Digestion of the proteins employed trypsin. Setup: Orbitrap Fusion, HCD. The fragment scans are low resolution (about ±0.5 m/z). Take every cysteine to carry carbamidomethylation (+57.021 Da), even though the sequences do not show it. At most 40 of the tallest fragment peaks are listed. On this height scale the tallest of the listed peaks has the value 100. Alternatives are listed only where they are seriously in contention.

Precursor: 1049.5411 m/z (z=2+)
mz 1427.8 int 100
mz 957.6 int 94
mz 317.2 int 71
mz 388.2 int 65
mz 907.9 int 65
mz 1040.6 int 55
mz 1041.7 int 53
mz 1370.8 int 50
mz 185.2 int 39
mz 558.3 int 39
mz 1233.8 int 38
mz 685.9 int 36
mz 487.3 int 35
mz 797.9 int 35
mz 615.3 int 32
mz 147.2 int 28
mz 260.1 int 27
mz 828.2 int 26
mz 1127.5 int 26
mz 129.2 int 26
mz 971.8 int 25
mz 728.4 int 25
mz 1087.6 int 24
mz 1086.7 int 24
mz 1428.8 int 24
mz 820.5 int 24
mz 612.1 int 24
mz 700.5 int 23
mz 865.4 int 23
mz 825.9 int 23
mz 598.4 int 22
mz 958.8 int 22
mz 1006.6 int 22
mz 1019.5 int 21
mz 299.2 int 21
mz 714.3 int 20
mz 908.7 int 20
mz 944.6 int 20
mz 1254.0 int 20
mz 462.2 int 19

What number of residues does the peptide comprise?
It contains 19 residues.

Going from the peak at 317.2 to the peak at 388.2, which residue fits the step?
The observed gap, 71.0, agrees with the residue mass of alanine (A), 71.0.

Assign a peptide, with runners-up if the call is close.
{"AIVCNIGHFDNEIQVAGLK": 0.99}

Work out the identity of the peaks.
{"y1-H2O": 129.2, "y1": 147.2, "b2": 185.2, "y2": 260.1, "y3-H2O": 299.2, "y3": 317.2, "y4": 388.2, "y5": 487.3, "b5": 558.3, "y6-NH3": 598.4, "y6": 615.3, "y12++ or b12++": 685.9, "a7": 700.5, "y13++": 714.3, "b7 or y7": 728.4, "y15++": 828.2, "b8": 865.4, "y16++": 907.9, "y17++": 957.6, "y9": 971.8, "p-H2O++": 1040.6, "y10": 1086.7, "b10": 1127.5, "y11": 1233.8, "y12": 1370.8, "y13": 1427.8, "y13 13C": 1428.8}

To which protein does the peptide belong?
Adenosylhomocysteinase (ahcY, A9VYP7), residues 332 to 350.

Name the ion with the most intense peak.
The signal at m/z 1427.8 corresponds to y13, namely the last 13 residues (GHFDNEIQVAGLK), charge 1+.